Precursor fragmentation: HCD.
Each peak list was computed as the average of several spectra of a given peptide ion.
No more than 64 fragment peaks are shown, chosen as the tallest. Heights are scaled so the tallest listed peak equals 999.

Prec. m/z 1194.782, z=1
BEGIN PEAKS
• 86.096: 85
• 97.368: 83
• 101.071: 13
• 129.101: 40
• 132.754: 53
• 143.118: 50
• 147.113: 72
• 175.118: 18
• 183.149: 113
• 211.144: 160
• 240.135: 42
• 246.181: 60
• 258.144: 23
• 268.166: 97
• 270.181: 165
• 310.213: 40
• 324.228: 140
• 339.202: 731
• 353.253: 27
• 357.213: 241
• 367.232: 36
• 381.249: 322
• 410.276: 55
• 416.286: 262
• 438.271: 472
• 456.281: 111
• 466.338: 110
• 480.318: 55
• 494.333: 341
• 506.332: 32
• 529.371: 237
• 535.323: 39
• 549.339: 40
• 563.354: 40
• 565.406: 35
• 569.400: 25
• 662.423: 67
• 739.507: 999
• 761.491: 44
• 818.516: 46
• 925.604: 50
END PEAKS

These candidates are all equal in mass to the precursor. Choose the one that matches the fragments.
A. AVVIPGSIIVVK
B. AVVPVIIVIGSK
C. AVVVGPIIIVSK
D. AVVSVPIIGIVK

Pick D, AVVSVPIIGIVK. b and y ions that find a matching peak: 5 for A, 4 for B, 3 for C and 9 for D.

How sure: 99%
Marked peaks: 147.113 (y1), 246.181 (y2), 416.286 (y4), 529.371 (y5), 739.507 (y7), 925.604 (y9), 270.181 (b3), 357.213 (b4), 456.281 (b5), 129.101 (y1-18), 535.323 (b6-18), 761.491 (b8-18), 818.516 (b9-18), 143.118 (a2), 183.149 (PI-28 internal), 211.144 (PI internal), 310.213 (VPI internal), 324.228 (PII internal), 381.249 (PIIG internal), 494.333 (PIIGI internal), 86.096 (imm. L/I)